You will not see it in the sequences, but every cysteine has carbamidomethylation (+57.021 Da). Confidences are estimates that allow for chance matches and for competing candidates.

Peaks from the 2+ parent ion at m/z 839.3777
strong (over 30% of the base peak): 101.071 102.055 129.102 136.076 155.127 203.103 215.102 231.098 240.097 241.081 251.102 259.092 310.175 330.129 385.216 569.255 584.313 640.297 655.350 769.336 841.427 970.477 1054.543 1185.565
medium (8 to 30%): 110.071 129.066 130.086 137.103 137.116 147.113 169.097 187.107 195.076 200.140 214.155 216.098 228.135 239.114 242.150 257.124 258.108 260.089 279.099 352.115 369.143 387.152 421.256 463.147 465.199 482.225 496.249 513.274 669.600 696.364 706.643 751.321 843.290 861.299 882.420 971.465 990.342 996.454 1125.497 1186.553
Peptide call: VDDYSQEWAAQTEK[+8.0142], high, 99%
Modified residues: a heavy SILAC label on K14; Molecular formula: C66[13C]6H104N16[15N]2O28; Monoisotopic mass: 1676.7409 Da; Precursor mass error: -0.1 ppm; Intensity explained: 40%; Bond coverage: 10 of 13; From protein: DNA-directed RNA polymerase I subunit RPA1 (POLR1A, O95602); Neutral mass: 1676.741 Da; Order not fixed by the main ion series: V1-D2, S5-Q6, T12-E13
Peak labels:
ion	m/z
y1+	155.13
y3+	385.22
y4+	513.27
y5+	584.31
y6+	655.35
y7+	841.43
y8+	970.48
y10+	1185.57
b2+	215.10
b3+	330.13
y1-H2O+	137.12
y4-NH3+	496.25
a2+	187.11
imm Q	101.07
imm E	102.06
imm Y	136.08

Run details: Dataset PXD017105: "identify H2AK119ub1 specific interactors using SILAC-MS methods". Taxon: Homo sapiens. Conditions of this sample: strain: HEK293T; material: nuclear extract pull-down; extract: mononucleosome pull-down, in-gel digest; bait: H2AK119ub1 mononucleosome and unmodified H2A mononucleosome mixed. Protease: trypsin. Fragment spectra were generated by HCD and measured on Q Exactive.